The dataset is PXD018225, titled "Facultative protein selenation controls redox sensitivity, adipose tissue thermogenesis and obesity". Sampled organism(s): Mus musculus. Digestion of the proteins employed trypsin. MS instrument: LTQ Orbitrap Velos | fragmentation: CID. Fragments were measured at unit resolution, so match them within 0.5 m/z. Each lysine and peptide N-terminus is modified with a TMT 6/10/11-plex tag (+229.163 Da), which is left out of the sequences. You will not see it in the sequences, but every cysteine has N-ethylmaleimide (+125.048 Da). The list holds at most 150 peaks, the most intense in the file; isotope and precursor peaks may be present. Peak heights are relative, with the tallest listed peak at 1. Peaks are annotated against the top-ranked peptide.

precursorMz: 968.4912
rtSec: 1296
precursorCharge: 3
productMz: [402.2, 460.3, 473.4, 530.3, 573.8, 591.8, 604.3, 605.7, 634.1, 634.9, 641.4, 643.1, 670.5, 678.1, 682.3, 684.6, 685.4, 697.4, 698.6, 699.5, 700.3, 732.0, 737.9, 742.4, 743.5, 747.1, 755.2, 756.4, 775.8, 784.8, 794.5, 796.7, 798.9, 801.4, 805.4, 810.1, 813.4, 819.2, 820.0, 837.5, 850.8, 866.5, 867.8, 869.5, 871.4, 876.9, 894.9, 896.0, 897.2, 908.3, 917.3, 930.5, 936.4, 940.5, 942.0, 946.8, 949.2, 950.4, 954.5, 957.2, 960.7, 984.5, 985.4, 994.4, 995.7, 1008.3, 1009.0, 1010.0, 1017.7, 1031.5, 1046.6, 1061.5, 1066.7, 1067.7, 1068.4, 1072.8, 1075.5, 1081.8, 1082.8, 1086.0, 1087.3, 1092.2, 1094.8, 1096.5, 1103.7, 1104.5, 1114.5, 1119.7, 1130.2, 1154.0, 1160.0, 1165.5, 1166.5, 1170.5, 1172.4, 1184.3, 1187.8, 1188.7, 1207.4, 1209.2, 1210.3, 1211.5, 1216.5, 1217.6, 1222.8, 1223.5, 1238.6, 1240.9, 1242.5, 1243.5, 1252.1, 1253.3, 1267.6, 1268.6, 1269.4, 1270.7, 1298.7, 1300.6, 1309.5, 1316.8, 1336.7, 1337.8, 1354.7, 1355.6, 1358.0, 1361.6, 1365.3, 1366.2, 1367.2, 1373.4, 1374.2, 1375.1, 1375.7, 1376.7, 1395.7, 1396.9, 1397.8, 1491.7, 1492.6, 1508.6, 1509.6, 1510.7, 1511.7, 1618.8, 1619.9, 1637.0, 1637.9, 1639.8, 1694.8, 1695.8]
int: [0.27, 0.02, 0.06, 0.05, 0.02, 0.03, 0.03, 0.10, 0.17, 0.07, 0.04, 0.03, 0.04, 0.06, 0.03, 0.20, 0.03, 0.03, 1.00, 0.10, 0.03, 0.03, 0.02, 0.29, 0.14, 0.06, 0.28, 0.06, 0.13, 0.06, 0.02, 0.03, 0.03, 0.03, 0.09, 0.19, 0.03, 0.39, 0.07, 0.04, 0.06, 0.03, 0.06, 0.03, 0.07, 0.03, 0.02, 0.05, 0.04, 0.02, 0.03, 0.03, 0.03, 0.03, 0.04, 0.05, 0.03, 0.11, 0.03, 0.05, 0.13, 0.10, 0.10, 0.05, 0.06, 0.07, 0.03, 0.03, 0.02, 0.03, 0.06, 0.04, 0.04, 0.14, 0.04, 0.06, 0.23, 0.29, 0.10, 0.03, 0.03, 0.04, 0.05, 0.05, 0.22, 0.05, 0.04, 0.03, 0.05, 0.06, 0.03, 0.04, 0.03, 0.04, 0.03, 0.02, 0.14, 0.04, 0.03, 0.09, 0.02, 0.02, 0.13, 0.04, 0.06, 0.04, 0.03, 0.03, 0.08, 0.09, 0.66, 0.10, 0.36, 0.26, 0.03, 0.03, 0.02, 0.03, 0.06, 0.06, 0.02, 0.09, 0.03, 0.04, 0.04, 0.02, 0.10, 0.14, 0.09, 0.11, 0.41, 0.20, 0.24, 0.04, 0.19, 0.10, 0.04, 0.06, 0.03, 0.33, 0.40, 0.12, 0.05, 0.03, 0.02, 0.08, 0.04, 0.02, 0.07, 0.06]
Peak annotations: 698.6 [b11++]; 1252.1 [y25++]; 819.2 [b14++]; 1267.6 [y13]; 1508.6 [y16]; 742.4 [y7]; 1081.8 [b20++]; 755.2 [y16++]; 402.2 [b2]; 1268.6 [y13 isotope]; 1075.5 [y20++]; 1103.7 [y21++]; 810.1 [b14-H2O++]; 1395.7 [b11]; 634.1 [b10++ or y13++]; 1187.8 [y23++]; 743.5 [y7 isotope]; 775.8 [b13++]; 1216.5 [y24++]; 960.7 [b17++]; 1396.9 [b11 isotope]; 1365.3 [b26++]; 605.7 [b9++]; 984.5 [y10]; 1637.0 [b14]; 1694.8 [y18]; 1695.8 [y18 isotope]; 530.3 [b4]; 896.0 [b16++]; 1170.5 [y12]; 1637.9 [b14 isotope]; 1354.7 [y14]; 813.4 [y8]; 460.3 [y4]
First choice: GDAGPAGPKGEPGSPGENGAPGQMGPR [99%]
Theoretical neutral mass: 2902.4397 Da; Intensity explained: 50%; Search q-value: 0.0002; From protein: Collagen alpha-1(I) chain (Col1a1, P11087); Taxon: Mus musculus; Observed mass: 2902.452 Da; Stretches of unproven order: G1-D2, P5-A6, P8-K9, G10-E11, P12-G13, N18-G19, P21-Q23, M24-P26